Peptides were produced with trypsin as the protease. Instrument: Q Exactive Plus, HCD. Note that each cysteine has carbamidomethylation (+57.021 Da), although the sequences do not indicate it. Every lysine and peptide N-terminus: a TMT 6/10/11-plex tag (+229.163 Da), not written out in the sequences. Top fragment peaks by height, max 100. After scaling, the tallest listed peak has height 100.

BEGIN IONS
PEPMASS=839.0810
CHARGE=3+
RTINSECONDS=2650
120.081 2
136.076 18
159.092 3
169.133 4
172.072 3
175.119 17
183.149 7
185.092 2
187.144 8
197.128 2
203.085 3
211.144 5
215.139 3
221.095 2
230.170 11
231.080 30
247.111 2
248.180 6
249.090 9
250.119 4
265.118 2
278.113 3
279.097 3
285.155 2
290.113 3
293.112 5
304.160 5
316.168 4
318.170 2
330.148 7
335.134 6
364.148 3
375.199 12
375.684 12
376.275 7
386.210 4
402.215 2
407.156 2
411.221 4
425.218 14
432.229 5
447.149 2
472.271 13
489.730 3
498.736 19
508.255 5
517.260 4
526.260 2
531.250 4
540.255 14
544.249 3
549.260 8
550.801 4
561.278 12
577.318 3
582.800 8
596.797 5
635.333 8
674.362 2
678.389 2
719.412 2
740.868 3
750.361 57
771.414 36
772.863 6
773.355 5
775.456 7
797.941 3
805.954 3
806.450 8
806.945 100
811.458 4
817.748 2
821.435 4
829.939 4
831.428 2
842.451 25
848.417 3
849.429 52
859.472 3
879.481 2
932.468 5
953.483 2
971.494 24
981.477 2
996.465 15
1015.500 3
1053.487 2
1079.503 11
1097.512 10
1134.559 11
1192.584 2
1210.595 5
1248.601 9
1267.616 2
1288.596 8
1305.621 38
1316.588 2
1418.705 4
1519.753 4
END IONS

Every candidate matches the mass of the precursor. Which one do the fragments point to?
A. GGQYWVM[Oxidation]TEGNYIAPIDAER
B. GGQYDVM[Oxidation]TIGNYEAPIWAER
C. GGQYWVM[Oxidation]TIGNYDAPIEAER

B, namely GGQYDVM[Oxidation]TIGNYEAPIWAER.

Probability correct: 99%
Peak identities: 136.076 (imm. Y), 159.092 (imm. W), 172.072 (GN internal), 175.119 (y1), 183.149 (PI-CO internal), 187.144 (TI-CO internal), 197.128 (TI-H2O internal), 211.144 (PI internal), 215.139 (TI internal), 221.095 (M[Oxidation]T-CO internal), 230.170 (cleaved tag), 231.080 (M[Oxidation]T-H2O internal), 247.111 (VM[Oxidation] internal), 249.090 (M[Oxidation]T internal), 250.119 (NY-CO internal), 265.118 (YE-CO internal), 278.113 (NY internal), 279.097 (YD internal), 285.155 (IGN internal), 293.112 (YE internal), 304.160 (y2), 335.134 (GNY internal), 364.148 (YEA internal), 375.199 (y3), 386.210 (y6²⁺), 407.156 (QYD internal), 411.221 (EAPI internal), 472.271 (b3), 544.249 (y4-NH3), 561.278 (y4), 635.333 (b4), 674.362 (y5), 750.361 (b5), 771.414 (y6), 821.435 (a6), 842.451 (y7), 849.429 (b6), 932.468 (b7-CH4SO), 953.483 (y8-H2O), 971.494 (y8), 996.465 (b7), 1079.503 (b8-H2O), 1097.512 (b8), 1134.559 (y9), 1192.584 (b9-H2O), 1210.595 (b9), 1248.601 (y10), 1267.616 (b10), 1288.596 (y11-NH3), 1305.621 (y11), 1418.705 (y12), 1519.753 (y13)